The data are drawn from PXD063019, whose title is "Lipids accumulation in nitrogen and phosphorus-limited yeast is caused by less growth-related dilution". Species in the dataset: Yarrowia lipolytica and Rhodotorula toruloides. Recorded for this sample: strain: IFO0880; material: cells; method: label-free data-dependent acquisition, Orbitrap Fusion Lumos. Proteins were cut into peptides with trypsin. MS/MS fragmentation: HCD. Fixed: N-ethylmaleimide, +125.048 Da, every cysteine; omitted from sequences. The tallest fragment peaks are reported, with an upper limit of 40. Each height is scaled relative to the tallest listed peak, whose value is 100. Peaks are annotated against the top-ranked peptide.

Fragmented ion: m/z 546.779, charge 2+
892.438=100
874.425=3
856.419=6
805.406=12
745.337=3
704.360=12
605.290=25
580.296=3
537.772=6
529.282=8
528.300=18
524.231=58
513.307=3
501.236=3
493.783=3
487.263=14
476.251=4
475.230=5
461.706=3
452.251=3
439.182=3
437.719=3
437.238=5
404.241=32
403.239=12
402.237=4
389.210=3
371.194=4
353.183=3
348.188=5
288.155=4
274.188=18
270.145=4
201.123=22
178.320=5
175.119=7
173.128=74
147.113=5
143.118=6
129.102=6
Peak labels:
- y1, 175.119
- y2, 274.188
- y5, 605.290
- y7, 805.406
- y8, 892.438
- b2, 201.123
- b3, 288.155
- y8-18, 874.425
- y8-18^2, 437.719
- b3-18, 270.145
- b4-18, 371.194
- a2, 173.128
- p-18^2, 537.772
Candidate sequences:
* TVSTVTDDVR [0.99]
Modifications: none | Chemical formula: C44H77N13O19 | Theoretical neutral mass: 1091.5459 Da | Intensity explained: 54%